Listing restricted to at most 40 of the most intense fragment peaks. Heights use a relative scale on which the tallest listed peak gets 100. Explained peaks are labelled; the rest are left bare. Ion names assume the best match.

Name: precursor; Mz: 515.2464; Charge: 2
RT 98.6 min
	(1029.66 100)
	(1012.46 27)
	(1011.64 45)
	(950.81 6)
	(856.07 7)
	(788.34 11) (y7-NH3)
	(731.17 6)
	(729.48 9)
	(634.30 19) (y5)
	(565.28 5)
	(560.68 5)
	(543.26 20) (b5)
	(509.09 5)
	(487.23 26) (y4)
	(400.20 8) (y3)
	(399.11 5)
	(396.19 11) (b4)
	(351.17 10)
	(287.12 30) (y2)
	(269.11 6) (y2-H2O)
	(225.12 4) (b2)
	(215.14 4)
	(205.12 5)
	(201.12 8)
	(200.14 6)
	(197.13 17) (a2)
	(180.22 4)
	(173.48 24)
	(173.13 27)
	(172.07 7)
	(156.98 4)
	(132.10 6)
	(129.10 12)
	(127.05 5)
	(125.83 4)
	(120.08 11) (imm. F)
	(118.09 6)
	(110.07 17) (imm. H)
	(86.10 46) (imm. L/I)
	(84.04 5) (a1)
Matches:
- [-17.0265]-QLGNFSIHM (very strong)
Modifications: cyclisation to pyroglutamate on the N-terminus
Formula: C46H68N12O13S
Monoisotopic mass: 1028.4750 Da
Backbone bonds with an ion: 5 of 8
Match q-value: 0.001
From protein: Very-long-chain enoyl-CoA reductase (TECR, Q9NZ01)
Protein positions: 205-213
Observed mass: 1028.478 Da

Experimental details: The biological source of the sample is Homo sapiens. The sample: run type: fraction series; strain: SK-N-MC expressing HLA-A*02:01; material: cells; health: Ewing sarcoma; treatment: untreated; extract: HLA class I peptides (bb7.2 immunoprecipitation); fraction: 5. The experiment did not involve protease digestion of the sample. Mass spectrometer used: Orbitrap Fusion.